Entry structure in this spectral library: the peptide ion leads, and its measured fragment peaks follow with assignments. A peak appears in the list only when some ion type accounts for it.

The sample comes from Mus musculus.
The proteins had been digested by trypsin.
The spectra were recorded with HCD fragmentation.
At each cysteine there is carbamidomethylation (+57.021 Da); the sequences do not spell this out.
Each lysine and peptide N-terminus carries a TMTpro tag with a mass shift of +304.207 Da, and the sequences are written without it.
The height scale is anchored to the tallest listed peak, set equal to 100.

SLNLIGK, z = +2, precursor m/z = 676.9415
BEGIN PEAKS
305.215|22% "whole tag"
392.247|30% "b1"
451.320|35% "y1"
487.321|6% "b2-H2O"
505.330|17% "b2"
508.341|100% "y2"
619.373|42% "b3"
621.426|40% "y3"
667.936|7% "precursor-H2O^2"
668.428|39% "precursor-NH3^2"
704.463|20% "a4"
732.457|83% "b4"
734.510|18% "y4"
845.542|78% "b5"
848.552|29% "y5"
902.563|14% "b6"
961.636|19% "y6"
END PEAKS
How sure: almost certain, 99%